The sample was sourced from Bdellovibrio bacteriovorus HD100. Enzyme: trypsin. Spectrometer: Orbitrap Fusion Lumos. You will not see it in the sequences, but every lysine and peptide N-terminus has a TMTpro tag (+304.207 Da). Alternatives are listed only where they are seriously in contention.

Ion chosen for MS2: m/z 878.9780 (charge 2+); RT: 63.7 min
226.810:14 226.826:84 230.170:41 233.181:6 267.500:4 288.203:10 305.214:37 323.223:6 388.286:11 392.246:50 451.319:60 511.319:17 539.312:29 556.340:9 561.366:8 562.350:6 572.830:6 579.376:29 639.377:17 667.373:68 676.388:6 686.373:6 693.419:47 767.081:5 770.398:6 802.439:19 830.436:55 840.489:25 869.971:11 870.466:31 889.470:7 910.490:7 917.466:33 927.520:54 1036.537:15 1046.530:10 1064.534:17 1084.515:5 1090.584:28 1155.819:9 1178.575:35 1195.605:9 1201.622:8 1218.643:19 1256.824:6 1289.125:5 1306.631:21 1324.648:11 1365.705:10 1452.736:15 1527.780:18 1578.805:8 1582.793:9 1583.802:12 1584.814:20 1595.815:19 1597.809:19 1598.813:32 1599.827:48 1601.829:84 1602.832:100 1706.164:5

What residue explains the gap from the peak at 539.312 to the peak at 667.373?
The interval measures 128.061 and matches glutamine (Q), residue mass 128.059.

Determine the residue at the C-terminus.
Lysine [K].

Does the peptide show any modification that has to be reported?
Nope.

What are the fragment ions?
451.319 y1, 579.376 y2, 693.419 y3, 840.489 y4, 927.520 y5, 1090.584 y6, 1218.643 y7, 1365.705 y8, 392.246 b1, 539.312 b2, 667.373 b3, 830.436 b4, 917.466 b5, 1064.534 b6, 1178.575 b7, 1306.631 b8, 561.366 y2-H2O, 562.350 y2-NH3, 676.388 y3-NH3, 910.490 y5-NH3, 1201.622 y7-NH3, 1046.530 b6-H2O, 511.319 a2, 639.377 a3, 802.439 a4, 889.470 a5, 1036.537 a6, 869.971 precursor-H2O 2+, 870.466 precursor-NH3 2+, 305.214 whole tag

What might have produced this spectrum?
SFQYSFNQK 99%

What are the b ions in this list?
b1, b2, b3, b4, b5, b6, b7 and b8.

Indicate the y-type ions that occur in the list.
y1, y2, y3, y4, y5, y6, y7 and y8.

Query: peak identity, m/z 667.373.
m/z 667.373 is identified as b3, representing the first 3 residues (SFQ), charge 1+.